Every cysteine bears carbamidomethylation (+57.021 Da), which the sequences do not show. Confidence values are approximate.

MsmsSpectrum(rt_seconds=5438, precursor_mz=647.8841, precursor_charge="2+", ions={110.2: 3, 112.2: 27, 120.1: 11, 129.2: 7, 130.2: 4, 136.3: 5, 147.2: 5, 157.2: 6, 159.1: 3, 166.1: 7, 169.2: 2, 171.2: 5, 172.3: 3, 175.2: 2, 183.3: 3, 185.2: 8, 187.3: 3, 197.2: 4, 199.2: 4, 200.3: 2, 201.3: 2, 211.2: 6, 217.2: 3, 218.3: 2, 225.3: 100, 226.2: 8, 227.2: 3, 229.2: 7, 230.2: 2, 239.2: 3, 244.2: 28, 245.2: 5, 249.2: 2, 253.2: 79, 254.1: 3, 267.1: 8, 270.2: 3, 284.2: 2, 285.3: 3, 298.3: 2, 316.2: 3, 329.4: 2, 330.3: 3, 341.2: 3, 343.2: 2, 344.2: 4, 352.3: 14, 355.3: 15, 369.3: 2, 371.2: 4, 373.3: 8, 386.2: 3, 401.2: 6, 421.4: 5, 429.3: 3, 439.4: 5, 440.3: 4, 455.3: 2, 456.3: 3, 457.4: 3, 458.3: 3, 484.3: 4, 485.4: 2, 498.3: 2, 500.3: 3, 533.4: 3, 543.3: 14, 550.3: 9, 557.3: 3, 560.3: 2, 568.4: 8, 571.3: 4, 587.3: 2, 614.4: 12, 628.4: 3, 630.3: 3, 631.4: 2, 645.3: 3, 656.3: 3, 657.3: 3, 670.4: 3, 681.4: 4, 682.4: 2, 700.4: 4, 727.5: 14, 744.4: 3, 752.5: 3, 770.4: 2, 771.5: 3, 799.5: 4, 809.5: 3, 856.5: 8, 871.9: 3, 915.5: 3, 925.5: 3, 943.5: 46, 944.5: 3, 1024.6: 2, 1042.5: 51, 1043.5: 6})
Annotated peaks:
* 147.2 = y1
* 244.2 = y2
* 373.3 = y3
* 543.3 = y5
* 614.4 = y6
* 727.5 = y7
* 856.5 = y8
* 943.5 = y9
* 1042.5 = y10
* 253.2 = b2
* 352.3 = b3
* 439.4 = b4
* 568.4 = b5
* 681.4 = b6
* 752.5 = b7
* 809.5 = b8
* 925.5 = y9-H2O
* 1024.6 = y10-H2O
* 421.4 = b4-H2O
* 550.3 = b5-H2O
* 112.2 = a1
* 225.3 = a2
* 355.3 = y3-H2O or y7-H2O^2+
* 944.5 = y9 13C
* 1043.5 = y10 13C
First choice: [Delta:H(2)C(2)]-LLVSELAGIEPK
Confidence in the match: 0.85
Next best: none close
Modified residues: an acetaldehyde adduct on the N-terminus
Backbone bonds with an ion: 10 of 11
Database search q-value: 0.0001
Precursor neutral mass: 1293.754 Da
Residues the ladder does not order: L1-L2

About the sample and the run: Sample conditions: organism: Salmonella enterica serovar Typhimurium; material: cells; medium: M9CA medium with glucose. Cleaved with trypsin. Run on Orbitrap Fusion Lumos. MS2 resolution: low (0.5 m/z tolerance).